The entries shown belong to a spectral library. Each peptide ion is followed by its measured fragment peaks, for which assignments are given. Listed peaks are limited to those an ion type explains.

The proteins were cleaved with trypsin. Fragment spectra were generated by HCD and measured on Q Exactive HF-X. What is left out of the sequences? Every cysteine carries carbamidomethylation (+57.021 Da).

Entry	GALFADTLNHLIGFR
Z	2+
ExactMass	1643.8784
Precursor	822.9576
#m/e	abundance	annotation
1470.791	30	b14
1403.763	308	y12
1386.743	39	y12-NH3
1266.704	111	b12
1256.691	791	y11
1238.705	57	a12
1185.654	694	y10
1168.628	76	y10-NH3
1167.642	36	y10-H2O
1153.615	129	b11
1070.625	398	y9
1040.535	90	b10
1012.533	49	a10
969.577	307	y8
856.491	550	y7
839.461	32	y7-NH3
814.447	209	prec-NH3++
813.953	103	prec-H2O++
794.443	36	y14++
771.418	45	b8-H2O
758.928	280	y13++
750.416	39	y13-NH3++
742.446	322	y6
702.385	566	y12++
693.875	83	y12-NH3++
693.379	52	y12-H2O++
676.337	86	b7
658.333	46	b7-H2O
628.849	271	y11++
619.846	40	y11-H2O++
605.386	291	y5
593.332	154	y10++
584.323	34	y10-H2O++
575.290	55	b6
535.817	159	y9++
492.300	383	y4
460.262	92	b5
447.232	53	int LFAD
432.267	124	a5
389.224	206	b4
379.214	681	y3
362.188	35	y3-NH3
361.230	176	a4
334.144	92	int FAD
332.202	43	int ALF
322.191	79	y2
261.164	116	int LF
242.153	999	b3
233.168	154	int LF-CO
219.116	40	int FA
214.158	51	a3
191.120	31	int FA-CO
175.122	250	y1
129.068	43	b2
120.083	580	immonium F
101.073	33	a2
Confidence: 0.99

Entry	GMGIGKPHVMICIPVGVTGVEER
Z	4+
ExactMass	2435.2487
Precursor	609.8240
#m/e	abundance	annotation
1394.728	125	b13
1042.566	164	y10
846.443	916	y8
828.432	96	y8-H2O
824.441	105	b16++
789.417	102	y7
697.869	644	b13++
690.351	999	y6
641.326	792	b12++
589.303	816	y5
561.309	301	b11++
544.301	56	b6
532.284	219	y4
521.786	95	y10++
504.766	163	b10++
439.245	108	b9++
433.210	200	y3
359.180	101	b4
353.223	58	int PVGV
345.679	132	y6++
344.205	110	int VMI
304.165	221	y2
258.147	75	int GVT
254.154	288	int PVG
246.094	138	b3
189.072	91	b2
175.122	223	y1
161.076	140	a2
133.045	104	immonium C(cam)
104.055	75	immonium M
102.057	78	immonium E
Confidence: 0.90

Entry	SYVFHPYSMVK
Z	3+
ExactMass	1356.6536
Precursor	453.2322
#m/e	abundance	annotation
861.441	49	y7
843.430	26	y7-H2O
724.380	429	y6
627.327	45	y5
578.272	46	int PYSMV
554.295	74	y9++
504.758	46	y8++
479.204	46	int PYSM
464.258	63	y4
431.224	171	y7++
422.221	35	y7-H2O++
384.209	187	int VFH
362.694	39	y6++
357.180	46	b6-H2O++
348.160	41	int PYS
251.106	121	b2
246.186	38	y2
223.111	999	a2
147.115	135	y1
136.078	243	immonium Y
130.088	102	y1-NH3
129.104	173	y1-H2O
120.083	113	immonium F
110.073	340	immonium H
104.055	31	immonium M
Confidence: 0.99